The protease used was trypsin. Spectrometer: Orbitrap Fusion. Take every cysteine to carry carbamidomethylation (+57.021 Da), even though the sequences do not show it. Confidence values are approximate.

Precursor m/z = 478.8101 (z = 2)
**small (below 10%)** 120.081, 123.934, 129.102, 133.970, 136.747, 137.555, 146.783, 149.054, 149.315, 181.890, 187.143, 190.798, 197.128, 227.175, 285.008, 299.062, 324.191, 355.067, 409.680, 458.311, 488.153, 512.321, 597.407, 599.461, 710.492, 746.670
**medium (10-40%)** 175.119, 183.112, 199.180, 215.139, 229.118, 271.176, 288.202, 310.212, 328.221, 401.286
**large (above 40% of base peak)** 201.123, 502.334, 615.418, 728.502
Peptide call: EVLLTILR [firm, 99%]
Precursor mass error: -1.0 ppm
Matched intensity: 82%
Backbone bonds with an ion: 6 of 7
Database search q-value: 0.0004
Neutral mass: 955.606 Da
Residues whose order the peaks leave open: E1-V2
Ion assignments:
m/z 175.119: y(1)
m/z 187.143: internal LT-CO
m/z 197.128: internal LT-H2O
m/z 199.180: internal LL-CO
m/z 201.123: a(2)
m/z 215.139: internal LT
m/z 227.175: internal LL
m/z 229.118: b(2)
m/z 271.176: y(2)-NH3
m/z 288.202: y(2)
m/z 310.212: internal LLT-H2O
m/z 324.191: b(3)-H2O
m/z 328.221: internal LLT
m/z 401.286: y(3)
m/z 502.334: y(4)
m/z 597.407: y(5)-H2O
m/z 615.418: y(5)
m/z 710.492: y(6)-H2O
m/z 728.502: y(6)